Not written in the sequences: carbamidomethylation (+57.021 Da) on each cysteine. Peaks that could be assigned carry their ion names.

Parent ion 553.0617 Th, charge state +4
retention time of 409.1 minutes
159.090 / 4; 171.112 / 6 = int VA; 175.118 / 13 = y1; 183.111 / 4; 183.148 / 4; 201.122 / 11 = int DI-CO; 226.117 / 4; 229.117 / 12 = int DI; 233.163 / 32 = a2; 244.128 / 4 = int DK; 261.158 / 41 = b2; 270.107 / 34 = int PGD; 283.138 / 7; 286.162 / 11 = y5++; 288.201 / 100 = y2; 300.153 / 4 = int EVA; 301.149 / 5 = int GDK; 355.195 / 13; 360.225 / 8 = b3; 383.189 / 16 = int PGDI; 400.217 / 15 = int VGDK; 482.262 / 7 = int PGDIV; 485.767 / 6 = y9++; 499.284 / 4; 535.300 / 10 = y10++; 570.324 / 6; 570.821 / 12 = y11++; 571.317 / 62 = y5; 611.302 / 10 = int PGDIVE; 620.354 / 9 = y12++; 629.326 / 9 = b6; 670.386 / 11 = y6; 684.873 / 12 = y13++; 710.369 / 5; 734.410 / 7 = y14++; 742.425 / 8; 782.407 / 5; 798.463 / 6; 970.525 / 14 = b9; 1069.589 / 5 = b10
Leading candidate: FLVPGDIVEVAVGDKVPADIR
Certainty: 99%
Molecular formula: C101H165N25O30 | Theoretical neutral mass: 2208.2154 Da | Intensity explained: 87% | Bond coverage: 13 of 20 | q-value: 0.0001 | Precursor neutral mass: 2208.218 Da

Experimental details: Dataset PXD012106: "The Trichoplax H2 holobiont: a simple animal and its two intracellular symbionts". organism=Trichoplax sp. H2. Metaproteomics of whole Trichoplax H2 animals hosting two intracellular bacterial symbionts. Pooled samples of 10 or 30 individuals were analysed to characterise symbiont physiology. No experimental contrast between conditions is designed. Experimental condition: material: whole animals. The digesting enzyme was trypsin. Instrument = Q Exactive; fragmentation = HCD.